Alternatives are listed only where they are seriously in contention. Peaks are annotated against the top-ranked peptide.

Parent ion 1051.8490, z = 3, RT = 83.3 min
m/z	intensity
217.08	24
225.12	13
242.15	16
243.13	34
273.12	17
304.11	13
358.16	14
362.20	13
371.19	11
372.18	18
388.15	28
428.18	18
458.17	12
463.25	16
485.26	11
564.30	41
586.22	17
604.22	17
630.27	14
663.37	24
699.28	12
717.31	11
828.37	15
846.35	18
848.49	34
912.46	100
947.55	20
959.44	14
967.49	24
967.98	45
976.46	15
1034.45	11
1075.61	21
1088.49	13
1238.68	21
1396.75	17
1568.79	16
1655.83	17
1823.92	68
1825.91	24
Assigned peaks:
y3 +NTK 362.20
y4 +T 463.25
y5 +T 564.30
y6 +V 663.37
b2 +SE 217.08
b3 +S 304.11
b6 +GQD 604.22
b7 +L 717.31
b8 +E 846.35
b9 +I 959.44
b10 +E 1088.49
y18-H2O^2 967.98
b6-H2O 586.22
int(SGQ) 273.12
int(DLE) 358.16
int(EIQ) 371.19
int(EIE) 372.18
int(SGQD) 388.15
int(PASGD) 428.18
int(LEIE) 485.26
Best candidate: SESGQDLEIEIQPASGDSAYQVK(+58.01)VTTNTK (confidence 35%)
Precursor neutral mass: 3152.525 Da

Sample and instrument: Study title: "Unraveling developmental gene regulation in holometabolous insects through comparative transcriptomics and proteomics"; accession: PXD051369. Sample from Bombyx mori. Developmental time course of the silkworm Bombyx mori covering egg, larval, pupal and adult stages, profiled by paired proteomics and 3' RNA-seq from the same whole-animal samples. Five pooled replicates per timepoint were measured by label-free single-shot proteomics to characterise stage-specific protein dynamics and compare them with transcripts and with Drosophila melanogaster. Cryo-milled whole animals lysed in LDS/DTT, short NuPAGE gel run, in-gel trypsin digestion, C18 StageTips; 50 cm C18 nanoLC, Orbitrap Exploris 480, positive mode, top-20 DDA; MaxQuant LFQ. The sample: material: whole animal; time: egg, freshly laid (white); stage: egg. The protease used was trypsin. MS instrument: Orbitrap Exploris 480 | fragmentation: HCD.